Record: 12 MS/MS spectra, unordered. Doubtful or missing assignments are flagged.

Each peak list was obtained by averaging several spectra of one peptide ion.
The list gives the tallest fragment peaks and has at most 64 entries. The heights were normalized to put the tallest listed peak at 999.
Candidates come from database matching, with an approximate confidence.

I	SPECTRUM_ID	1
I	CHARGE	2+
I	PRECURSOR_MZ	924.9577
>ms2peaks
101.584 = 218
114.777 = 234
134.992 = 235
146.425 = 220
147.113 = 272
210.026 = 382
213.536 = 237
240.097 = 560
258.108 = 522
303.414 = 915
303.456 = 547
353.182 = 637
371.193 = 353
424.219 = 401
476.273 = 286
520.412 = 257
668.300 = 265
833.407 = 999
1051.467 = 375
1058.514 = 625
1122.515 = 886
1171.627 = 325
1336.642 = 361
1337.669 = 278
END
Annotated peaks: 833.407 y7 | 1122.515 y10 | 353.182 b3-H2O | 1058.514 y10-CH4SO | 240.097 b2-H2O | 258.108 b2 | 424.219 b4-H2O | 1051.467 y9 | 1336.642 y12 | 371.193 b3 | 476.273 y4 | 147.113 y1
Sequence: EQLAATLAAM(ox)PEMTVEK
How sure: very high
Calculated monoisotopic mass: 1847.9009 Da
Matched intensity: 60%
Bonds covered: 8 of 16
Order not fixed by the main ion series: E1-Q2, T6-L7, A9-M10, P11-M13, T14-E16

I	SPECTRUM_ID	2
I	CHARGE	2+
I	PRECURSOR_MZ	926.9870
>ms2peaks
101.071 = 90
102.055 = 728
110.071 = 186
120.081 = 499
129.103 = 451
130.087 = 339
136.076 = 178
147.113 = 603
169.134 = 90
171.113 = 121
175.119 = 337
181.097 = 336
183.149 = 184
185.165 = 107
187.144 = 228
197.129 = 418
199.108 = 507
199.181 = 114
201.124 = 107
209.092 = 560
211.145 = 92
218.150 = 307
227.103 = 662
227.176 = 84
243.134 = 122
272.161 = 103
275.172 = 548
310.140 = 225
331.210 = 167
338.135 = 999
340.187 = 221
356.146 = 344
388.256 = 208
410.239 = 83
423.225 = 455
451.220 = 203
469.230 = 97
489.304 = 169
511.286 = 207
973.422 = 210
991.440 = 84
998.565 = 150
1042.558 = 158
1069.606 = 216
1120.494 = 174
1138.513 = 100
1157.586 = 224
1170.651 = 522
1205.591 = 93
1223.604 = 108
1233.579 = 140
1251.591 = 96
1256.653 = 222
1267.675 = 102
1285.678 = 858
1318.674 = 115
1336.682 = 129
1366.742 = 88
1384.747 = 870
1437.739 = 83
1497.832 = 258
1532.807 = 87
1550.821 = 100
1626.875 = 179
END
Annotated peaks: 338.135 b3-H2O | 1384.747 y13 | 1285.678 y12 | 102.055 a1 | 227.103 b2 | 209.092 b2-H2O | 1170.651 y11 | 199.108 a2 | 120.081 immonium F | 356.146 b3 | 1497.832 y14 | 340.187 int PEI | 1069.606 y10 | 511.286 y5 | 451.220 b4-H2O | 1626.875 y15 | 998.565 y9 | 243.134 int EI | 171.113 int LG | 199.181 int LI-CO | 272.161 int TLG | 1267.675 y12-H2O | 469.230 b4 | 1366.742 y13-H2O | 227.176 int LI | 410.239 y4
Sequence: EPEIVDTANFLITLGAK with a sodium ion in place of a proton (+21.982 Da); the site is not settled
How sure: very high

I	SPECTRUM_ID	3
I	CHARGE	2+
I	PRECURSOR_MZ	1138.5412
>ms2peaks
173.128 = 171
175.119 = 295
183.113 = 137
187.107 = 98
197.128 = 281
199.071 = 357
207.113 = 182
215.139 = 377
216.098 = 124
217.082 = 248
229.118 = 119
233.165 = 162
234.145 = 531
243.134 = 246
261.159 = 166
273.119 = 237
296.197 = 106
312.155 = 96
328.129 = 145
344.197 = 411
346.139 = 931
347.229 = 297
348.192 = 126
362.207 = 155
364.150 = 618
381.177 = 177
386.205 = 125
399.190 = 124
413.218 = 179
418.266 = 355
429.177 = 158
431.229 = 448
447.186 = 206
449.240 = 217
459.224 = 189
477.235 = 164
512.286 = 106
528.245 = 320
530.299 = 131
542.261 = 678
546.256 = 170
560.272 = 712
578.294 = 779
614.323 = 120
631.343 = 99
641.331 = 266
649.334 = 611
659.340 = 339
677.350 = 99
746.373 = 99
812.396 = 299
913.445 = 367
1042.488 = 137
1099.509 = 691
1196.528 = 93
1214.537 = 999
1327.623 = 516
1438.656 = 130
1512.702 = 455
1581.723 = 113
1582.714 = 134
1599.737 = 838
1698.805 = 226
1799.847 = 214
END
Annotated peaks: 1214.537 y11 | 346.139 b3-H2O | 1599.737 y15 | 560.272 b5-H2O | 1099.509 y10 | 364.150 b3 | 649.334 y6 | 234.145 y2 | 1327.623 y12 | 1512.702 y14 | 344.197 int FLT-H2O | 215.139 int LT | 913.445 y8 | 199.071 b2-H2O | 418.266 y4 | 659.340 b6-H2O | 812.396 y7 | 347.229 y3 | 197.128 int LT-H2O | 217.082 b2 | 273.119 int SGQ | 449.240 a4 | 1799.847 y17 | 459.224 b4-H2O | 261.159 int FL | 477.235 b4 | 233.165 int FL-CO | 362.207 int FLT | 1042.488 y9 | 1582.714 y15-NH3 | 1438.656 y13-NH3 | 348.192 int SFL | 386.205 int SGQL | 229.118 int LN(deam) | 1581.723 y15-H2O | 746.373 b7-H2O | 677.350 b6 | 187.107 int VS | 1196.528 y11-H2O
Sequence: ESFLTVSGQLN(deam)GETYAC(cam)ALSK
How sure: very high
Calculated monoisotopic mass: 2275.0678 Da
Matched intensity: 70%
Bonds covered: 15 of 20
Order not fixed by the main ion series: E1-S2, T5-V6, G8-Q9, A16-C17, S20-K21

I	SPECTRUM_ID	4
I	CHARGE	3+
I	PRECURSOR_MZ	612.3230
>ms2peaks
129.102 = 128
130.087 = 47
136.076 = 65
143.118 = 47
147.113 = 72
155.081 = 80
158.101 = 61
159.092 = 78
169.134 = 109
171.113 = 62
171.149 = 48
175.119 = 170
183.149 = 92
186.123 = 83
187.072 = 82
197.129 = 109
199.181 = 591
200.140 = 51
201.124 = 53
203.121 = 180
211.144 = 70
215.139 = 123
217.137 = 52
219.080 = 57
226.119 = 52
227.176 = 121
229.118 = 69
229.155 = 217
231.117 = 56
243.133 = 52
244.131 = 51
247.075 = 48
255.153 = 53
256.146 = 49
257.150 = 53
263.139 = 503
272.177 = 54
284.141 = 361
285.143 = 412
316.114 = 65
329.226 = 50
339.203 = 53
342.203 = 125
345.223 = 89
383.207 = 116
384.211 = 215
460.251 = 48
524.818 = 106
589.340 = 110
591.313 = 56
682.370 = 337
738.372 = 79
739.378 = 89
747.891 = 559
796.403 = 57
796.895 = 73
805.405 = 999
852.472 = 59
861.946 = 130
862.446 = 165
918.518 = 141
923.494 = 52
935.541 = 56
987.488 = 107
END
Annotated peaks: 129.102 y1-H2O | 186.123 y2-H2O | 738.372 y7 | 147.113 y1 | 796.403 b8-H2O | 591.313 y6 | 244.131 a3 | 460.251 y5-NH3 | 130.087 y1-NH3
Sequence: EAAIQVSN(deam)VAIFNATTGK
How sure: low
Alternatives: EAAIQVSNVAIFN(deam)ATTGK - very low
Too few site-determining ions to place the modification firmly.

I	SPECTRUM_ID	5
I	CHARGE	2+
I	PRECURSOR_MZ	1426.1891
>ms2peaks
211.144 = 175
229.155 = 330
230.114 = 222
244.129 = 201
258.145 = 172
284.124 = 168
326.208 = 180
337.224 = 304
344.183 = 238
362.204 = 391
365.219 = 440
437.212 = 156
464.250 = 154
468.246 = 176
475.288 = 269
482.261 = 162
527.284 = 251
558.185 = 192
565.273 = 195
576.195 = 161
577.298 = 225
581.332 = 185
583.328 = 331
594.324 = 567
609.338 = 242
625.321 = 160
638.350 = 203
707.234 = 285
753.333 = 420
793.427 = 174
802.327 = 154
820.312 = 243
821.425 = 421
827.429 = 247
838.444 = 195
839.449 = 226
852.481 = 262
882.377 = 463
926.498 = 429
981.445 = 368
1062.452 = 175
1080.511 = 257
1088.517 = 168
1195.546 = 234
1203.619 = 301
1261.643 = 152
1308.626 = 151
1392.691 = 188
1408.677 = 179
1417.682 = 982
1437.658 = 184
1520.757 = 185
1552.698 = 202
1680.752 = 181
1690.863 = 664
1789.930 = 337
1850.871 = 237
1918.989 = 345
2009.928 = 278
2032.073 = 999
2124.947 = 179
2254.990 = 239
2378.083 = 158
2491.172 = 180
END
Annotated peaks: 2032.073 y17 | 1417.682 prec-NH3^2 | 1690.863 y14 | 362.204 y3 | 1918.989 y16 | 1789.930 y15 | 707.234 b6 | 475.288 y4 | 820.312 b7 | 558.185 b5-H2O | 1392.691 y11 | 1520.757 y12 | 1062.452 b9 | 258.145 y2-NH3 | 576.195 b5 | 802.327 b7-H2O | 1261.643 y10
Sequence: EMADEMILEVGLQMMREELQLSQK
How sure: high
Calculated monoisotopic mass: 2850.3636 Da
Matched intensity: 34%
Bonds covered: 11 of 23
Order not fixed by the main ion series: E1-E5, G11-L12, M15-Q20, S22-K24

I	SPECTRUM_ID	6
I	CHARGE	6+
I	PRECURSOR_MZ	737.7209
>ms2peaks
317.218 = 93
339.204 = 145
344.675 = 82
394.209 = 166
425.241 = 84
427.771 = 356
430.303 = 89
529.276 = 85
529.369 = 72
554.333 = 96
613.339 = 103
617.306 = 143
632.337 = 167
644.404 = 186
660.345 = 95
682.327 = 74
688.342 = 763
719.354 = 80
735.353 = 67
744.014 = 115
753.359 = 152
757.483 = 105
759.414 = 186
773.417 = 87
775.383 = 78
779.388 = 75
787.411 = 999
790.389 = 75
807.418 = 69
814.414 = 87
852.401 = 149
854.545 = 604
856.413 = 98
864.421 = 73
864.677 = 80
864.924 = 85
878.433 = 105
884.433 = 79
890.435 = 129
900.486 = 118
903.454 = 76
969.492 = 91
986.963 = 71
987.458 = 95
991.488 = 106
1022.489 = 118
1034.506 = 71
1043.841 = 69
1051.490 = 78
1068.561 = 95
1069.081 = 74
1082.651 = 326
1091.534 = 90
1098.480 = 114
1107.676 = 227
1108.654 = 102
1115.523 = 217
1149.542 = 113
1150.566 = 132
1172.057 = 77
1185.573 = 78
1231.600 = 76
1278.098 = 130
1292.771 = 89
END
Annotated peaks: 787.411 b7 | 688.342 b6 | 854.545 y8 | 427.771 y8^2 | 1082.651 y10 | 759.414 a7 | 644.404 y6 | 394.209 b7^2 | 339.204 int QPI | 617.306 b5 | 900.486 b8 | 757.483 y7 | 1068.561 b10-H2O | 660.345 a6 | 317.218 y3 | 1292.771 y12 | 430.303 y4 | 425.241 int PLDV | 344.675 b6^2 | 529.369 y5 | 1043.841 b27^3
Sequence: ERAPYAVIGEATEELHLSLHDRHFDNQPIDLPLDVLLGK
How sure: high
Calculated monoisotopic mass: 4420.2815 Da
Matched intensity: 53%
Bonds covered: 12 of 38
Order not fixed by the main ion series: E1-Y5, G9-Q27, P28-I29, D30-L31, L37-K39

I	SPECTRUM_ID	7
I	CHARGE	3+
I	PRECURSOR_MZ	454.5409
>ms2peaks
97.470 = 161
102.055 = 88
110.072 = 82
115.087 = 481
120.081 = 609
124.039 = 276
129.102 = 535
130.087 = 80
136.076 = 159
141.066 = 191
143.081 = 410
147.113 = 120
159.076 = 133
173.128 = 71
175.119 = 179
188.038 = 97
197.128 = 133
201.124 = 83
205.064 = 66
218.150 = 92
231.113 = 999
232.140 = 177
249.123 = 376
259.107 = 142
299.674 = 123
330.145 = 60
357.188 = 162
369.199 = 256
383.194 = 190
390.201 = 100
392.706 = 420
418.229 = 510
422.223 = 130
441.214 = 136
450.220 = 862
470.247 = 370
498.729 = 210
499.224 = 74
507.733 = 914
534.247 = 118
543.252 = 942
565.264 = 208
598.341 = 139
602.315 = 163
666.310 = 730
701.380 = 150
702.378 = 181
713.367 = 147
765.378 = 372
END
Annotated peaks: 543.252 y10^2 | 507.733 y9^2 | 450.220 y8^2 | 120.081 immonium F | 392.706 y7^2 | 249.123 a2 | 470.247 y4 | 369.199 y3 | 498.729 y9-H2O^2 | 175.119 y1 | 232.140 y2 | 357.188 y6^2 | 713.367 y6 | 259.107 b2-H2O | 598.341 y5 | 441.214 y8-H2O^2 | 299.674 y5^2 | 534.247 y10-H2O^2 | 102.055 a1 | 110.072 immonium H | 499.224 y9-NH3^2 | 330.145 b3-H2O
Sequence: EFADN(deam)ADKTHGR
How sure: very high
Calculated monoisotopic mass: 1360.6008 Da
Matched intensity: 49%
Bonds covered: 10 of 11
Order not fixed by the main ion series: E1-F2

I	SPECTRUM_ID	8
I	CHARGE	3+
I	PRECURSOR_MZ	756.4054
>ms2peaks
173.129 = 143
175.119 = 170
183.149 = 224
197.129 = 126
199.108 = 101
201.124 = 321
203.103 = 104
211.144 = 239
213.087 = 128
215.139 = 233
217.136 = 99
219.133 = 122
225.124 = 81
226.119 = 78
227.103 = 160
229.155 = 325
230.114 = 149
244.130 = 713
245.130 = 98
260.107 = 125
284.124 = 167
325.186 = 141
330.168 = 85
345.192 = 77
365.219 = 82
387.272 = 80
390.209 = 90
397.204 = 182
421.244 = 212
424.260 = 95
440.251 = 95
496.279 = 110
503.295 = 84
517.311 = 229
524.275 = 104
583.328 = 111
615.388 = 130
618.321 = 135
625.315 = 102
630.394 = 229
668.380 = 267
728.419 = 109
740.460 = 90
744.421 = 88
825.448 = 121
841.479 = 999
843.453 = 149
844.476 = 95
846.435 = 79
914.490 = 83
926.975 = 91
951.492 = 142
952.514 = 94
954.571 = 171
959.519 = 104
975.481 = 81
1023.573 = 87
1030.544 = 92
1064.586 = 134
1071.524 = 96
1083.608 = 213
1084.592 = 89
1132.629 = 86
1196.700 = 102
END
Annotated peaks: 841.479 y7 | 215.139 a2 | 1083.608 y9 | 421.244 y7^2 | 954.571 y8 | 175.119 y1 | 615.388 y5 | 524.275 b5-H2O | 1196.700 y10 | 1071.524 b10 | 744.421 y6 | 330.168 a3 | 225.124 b2-H2O | 387.272 y3
Sequence: ELDLAVETAEIELPELDVLR
How sure: high
Calculated monoisotopic mass: 2266.1944 Da
Matched intensity: 28%
Bonds covered: 8 of 19
Order not fixed by the main ion series: E1-E10, L16-D17, V18-L19

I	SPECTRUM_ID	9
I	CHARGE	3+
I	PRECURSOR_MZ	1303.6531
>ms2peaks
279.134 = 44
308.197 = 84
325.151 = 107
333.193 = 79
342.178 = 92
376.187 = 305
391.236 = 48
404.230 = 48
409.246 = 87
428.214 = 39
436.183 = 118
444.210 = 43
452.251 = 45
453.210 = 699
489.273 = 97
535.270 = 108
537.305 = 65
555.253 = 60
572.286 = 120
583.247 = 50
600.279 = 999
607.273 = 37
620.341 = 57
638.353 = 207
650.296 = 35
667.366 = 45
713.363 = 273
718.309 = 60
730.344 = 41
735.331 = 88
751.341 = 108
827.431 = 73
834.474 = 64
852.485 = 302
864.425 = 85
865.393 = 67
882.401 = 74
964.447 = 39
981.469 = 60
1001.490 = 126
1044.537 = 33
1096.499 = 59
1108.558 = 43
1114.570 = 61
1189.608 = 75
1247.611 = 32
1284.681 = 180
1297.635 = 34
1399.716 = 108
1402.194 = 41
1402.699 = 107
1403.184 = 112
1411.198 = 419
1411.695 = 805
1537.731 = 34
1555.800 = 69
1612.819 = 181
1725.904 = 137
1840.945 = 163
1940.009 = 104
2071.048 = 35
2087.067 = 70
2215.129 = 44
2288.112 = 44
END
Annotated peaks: 1411.695 y26^2 | 1612.819 y15 | 1284.681 y11 | 1840.945 y17 | 1725.904 y16 | 1001.490 y8 | 1403.184 y26-NH3^2 | 751.341 y6 | 1399.716 y12 | 535.270 y4 | 1402.699 y26-H2O^2 | 1940.009 y18 | 864.425 y7 | 333.193 y2 | 1189.608 y22^2 | 2087.067 y19 | 1555.800 y14 | 1114.570 y9 | 404.230 y3 | 2215.129 y21 | 650.296 y5 | 1297.635 y24^2
Sequence: EGM(ox)EVKGIVKN(deam)LTDYGAFVDLGGVDGLLHITDMAWK
How sure: very high
Calculated monoisotopic mass: 3907.9376 Da
Matched intensity: 35%
Bonds covered: 20 of 35
Order not fixed by the main ion series: E1-K10, N11-L12, T13-D14, G16-A17, G23-V24, G26-L27, W35-K36

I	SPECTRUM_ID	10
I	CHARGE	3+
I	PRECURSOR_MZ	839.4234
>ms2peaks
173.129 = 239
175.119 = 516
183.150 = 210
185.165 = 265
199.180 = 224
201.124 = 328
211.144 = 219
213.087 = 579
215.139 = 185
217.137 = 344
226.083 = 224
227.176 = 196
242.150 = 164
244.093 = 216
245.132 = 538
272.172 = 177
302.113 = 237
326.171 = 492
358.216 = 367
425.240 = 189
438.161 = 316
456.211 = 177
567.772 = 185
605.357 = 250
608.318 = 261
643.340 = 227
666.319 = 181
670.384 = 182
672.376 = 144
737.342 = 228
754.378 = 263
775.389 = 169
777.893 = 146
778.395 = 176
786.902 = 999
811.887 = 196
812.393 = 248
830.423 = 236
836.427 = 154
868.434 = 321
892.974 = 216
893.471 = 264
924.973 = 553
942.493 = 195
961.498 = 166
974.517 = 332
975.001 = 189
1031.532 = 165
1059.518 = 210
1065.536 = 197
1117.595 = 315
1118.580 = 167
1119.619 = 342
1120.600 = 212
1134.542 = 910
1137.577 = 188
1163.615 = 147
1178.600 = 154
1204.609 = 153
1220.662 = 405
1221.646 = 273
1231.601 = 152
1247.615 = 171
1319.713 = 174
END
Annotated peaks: 1134.542 y10 | 924.973 y16^2 | 175.119 y1 | 326.171 int PDL | 974.517 y17^2 | 868.434 y15^2 | 438.161 b4-H2O | 893.471 y16-CH4SO^2 iso1 | 754.378 y13^2 | 812.393 y14^2 iso1 | 737.342 y6 | 226.083 b2-H2O | 244.093 b2 | 892.974 y16-CH4SO^2 | 811.887 y14^2 | 425.240 int PDLV | 567.772 y10^2 | 1247.615 y11 | 836.427 y15-CH4SO^2
Sequence: ENPDLVLLDIM(ox)LPGKDGMTIC(cam)R
How sure: high
Calculated monoisotopic mass: 2515.2485 Da
Matched intensity: 35%
Bonds covered: 10 of 21
Order not fixed by the main ion series: E1-N2, P3-L5, I10-M11, P13-D16, G17-C21

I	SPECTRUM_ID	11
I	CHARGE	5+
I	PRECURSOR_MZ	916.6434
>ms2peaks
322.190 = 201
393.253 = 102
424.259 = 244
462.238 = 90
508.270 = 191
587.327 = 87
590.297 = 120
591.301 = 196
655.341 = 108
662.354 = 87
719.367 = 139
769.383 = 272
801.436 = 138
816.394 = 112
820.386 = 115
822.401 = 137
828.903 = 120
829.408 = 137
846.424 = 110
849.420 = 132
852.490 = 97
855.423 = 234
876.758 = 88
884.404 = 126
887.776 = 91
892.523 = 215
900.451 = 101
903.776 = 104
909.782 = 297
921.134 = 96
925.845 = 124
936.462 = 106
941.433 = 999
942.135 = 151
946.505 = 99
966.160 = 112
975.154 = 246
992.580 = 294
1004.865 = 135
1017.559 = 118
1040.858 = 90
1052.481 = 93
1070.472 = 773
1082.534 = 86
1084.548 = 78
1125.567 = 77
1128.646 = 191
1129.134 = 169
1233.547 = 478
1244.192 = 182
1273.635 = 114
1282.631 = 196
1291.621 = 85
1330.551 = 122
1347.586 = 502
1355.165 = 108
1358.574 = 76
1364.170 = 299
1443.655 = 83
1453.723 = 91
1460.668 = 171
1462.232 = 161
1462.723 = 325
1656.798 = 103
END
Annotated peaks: 941.433 y7 | 1070.472 y8 | 1347.586 y10 | 1233.547 y9 | 1462.723 b27^2 iso1 | 1364.170 b25^2 | 909.782 b25^3 | 769.383 y5 | 975.154 b27^3 | 424.259 int PVIN | 855.423 b24^3 | 322.190 y2 | 1282.631 b24^2 | 508.270 y3 | 1460.668 y11 | 1462.232 b27^2 | 942.135 b26^3 | 719.367 b7 | 822.401 b23^3 | 829.408 y13^2 iso1 | 884.404 y6 | 1330.551 y10-NH3 | 828.903 y13^2 | 820.386 y13-NH3^2 | 1273.635 b24-H2O^2 | 655.341 y4 | 1355.165 b25-H2O^2 | 1656.798 y13 | 393.253 int PVPV | 946.505 b10 | 1052.481 y8-H2O | 1453.723 b27-NH3^2 | 462.238 b4 | 662.354 b6 | 587.327 int PVINY | 1443.655 y11-NH3
Sequence: EGKFSLGAGVGVVEHPYKDYDTDVYPVPVINYEGDNFWFR
How sure: high
Calculated monoisotopic mass: 4578.1808 Da
Matched intensity: 69%
Bonds covered: 19 of 39
Order not fixed by the main ion series: E1-F4, S5-L6, A8-V10, G11-D23, P28-V29, F39-R40

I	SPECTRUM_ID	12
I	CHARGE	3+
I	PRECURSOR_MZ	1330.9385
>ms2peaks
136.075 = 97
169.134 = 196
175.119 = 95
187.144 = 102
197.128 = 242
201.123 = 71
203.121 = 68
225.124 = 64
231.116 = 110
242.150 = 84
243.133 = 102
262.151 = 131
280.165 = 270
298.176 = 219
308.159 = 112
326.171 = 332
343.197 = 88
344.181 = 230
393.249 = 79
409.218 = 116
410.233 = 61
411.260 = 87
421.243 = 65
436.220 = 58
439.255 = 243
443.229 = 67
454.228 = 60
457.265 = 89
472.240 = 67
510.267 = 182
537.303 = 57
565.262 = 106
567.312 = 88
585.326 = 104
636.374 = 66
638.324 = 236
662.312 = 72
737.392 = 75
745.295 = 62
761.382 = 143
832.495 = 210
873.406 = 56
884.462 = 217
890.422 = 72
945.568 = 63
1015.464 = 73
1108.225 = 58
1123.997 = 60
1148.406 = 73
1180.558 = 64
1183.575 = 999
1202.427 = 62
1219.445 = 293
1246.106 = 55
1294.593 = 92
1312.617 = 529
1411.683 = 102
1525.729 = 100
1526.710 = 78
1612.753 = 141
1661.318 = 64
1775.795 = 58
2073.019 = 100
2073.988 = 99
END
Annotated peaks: 1183.575 y10 | 1312.617 y11 | 326.171 b3-H2O | 280.165 int PVT-H2O | 439.255 b4-H2O | 197.128 int PV | 638.324 y5 | 344.181 b3 | 298.176 int PVT | 884.462 y7 | 169.134 int PV-CO | 510.267 y4 | 262.151 y2 | 409.218 y3 | 585.326 b5 | 243.133 b2 | 1411.683 y12 | 2073.988 y18 | 136.075 immonium Y | 175.119 y1 | 1294.593 y11-H2O | 457.265 b4 | 343.197 int TIQ | 567.312 b5-H2O | 411.260 int LPVT | 242.150 int IQ | 1526.710 y13 | 737.392 y6 | 201.123 int VT | 225.124 b2-H2O
Sequence: ELTIQPGC(cam)SSGQAC(cam)EN(deam)ALPVTYSN(deam)VEPSDFVQTFSR
How sure: moderate
Alternatives: ELTIQPGC(cam)SSGQ(deam)AC(cam)EN(deam)ALPVTYSNVEPSDFVQTFSR - very low
Too few site-determining ions to place the modification firmly.

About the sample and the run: Organism of origin: Escherichia coli. The peptide ions were fragmented by HCD.